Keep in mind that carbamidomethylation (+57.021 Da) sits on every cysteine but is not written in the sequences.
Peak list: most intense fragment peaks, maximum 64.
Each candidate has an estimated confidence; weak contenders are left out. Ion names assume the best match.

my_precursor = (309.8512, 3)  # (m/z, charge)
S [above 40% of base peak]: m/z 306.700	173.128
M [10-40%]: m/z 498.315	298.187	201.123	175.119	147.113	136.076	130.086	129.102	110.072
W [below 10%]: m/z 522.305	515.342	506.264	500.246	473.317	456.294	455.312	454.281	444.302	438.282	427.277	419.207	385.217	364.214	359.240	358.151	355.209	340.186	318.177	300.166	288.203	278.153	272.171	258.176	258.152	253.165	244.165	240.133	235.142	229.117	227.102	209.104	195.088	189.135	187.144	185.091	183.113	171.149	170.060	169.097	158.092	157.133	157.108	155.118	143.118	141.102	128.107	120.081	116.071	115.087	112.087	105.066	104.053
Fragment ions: y1 +R (175.12), y3 +LR (444.30), y4 +A (515.34), y4^2 (258.18), y5^2 +P (306.70), y6^2 +D (364.21), b2 +SI (201.12), y1-H2O (157.11), y1-NH3 (158.09), y3-NH3 (427.28), y4-NH3 (498.32), y5-NH3^2 (298.19), y6-H2O^2 (355.21), b2-H2O (183.11), a2 (173.13), int(PA-CO) (141.10), int(PA) (169.10), int(ID) (229.12), int(PALR) (438.28), imm. R-NH3 (112.09)
Matches:
1. SIDPALRR (almost certain, 98%)
Elemental formula: C39H70N14O12; Calculated mass: 926.5298 Da; Error: +2.2 ppm; Backbone bonds with an ion: 5 of 7; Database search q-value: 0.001; Protein's organism: Neurospora crassa; Measured neutral mass: 926.532 Da; Termini: one end was not made by the enzyme; Order taken from the database: S1-I2, L6-R7

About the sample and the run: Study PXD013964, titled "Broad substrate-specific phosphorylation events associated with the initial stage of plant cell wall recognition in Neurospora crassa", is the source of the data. The sample derives from Neurospora crassa. Conditions of this sample: strain: FGSC 2489; genotype: wild type; medium: Vogel's salts, pre-grown on 2% sucrose; treatment: glucomannodextrins; dose: 2 mM; time: 2 minute. Proteolytic enzyme: trypsin. Mass spectrometer: Q Exactive.